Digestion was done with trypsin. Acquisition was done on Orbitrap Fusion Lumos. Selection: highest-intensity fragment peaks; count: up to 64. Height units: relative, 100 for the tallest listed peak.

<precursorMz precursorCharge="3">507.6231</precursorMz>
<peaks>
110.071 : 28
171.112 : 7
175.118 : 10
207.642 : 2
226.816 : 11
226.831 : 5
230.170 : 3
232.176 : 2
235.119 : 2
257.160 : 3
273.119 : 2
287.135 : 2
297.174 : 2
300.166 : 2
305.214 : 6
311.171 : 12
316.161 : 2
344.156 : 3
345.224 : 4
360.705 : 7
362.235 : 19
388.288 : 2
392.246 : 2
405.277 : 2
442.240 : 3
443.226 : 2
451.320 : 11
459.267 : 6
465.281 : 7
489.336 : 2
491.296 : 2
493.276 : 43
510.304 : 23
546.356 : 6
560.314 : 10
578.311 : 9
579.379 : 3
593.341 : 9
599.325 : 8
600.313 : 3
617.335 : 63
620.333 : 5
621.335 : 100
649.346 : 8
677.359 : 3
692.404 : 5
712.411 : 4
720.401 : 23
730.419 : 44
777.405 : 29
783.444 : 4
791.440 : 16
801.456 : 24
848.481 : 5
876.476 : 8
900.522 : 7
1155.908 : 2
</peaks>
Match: [TMTpro]-GMQVALGTNAVR (99%)
Elemental formula: C58[13C]7H114N18[15N]2O19S
Matched intensity: 69%
Bond coverage: 10 of 11
Neutral mass: 1519.847 Da
Identified fragments: internal-VA at 171.112, y1 at 175.118, y2-NH3 at 257.160, internal-GTN at 273.119, internal-TNA at 287.135, y6-H2O 2+ at 300.166, tag ion at 305.214, internal-GTNA at 344.156, y3 at 345.224, b1 at 362.235, y4-NH3 at 442.240, y4 at 459.267, a2 at 465.281, b2 at 493.276, y5 at 560.314, a3 at 593.341, y6-H2O at 599.325, y6-NH3 at 600.313, y6 at 617.335, b3 at 621.335, a4 at 692.404, y7-H2O at 712.411, b4 at 720.401, y7 at 730.419, y8-H2O at 783.444, b5 at 791.440, y8 at 801.456, y9 at 900.522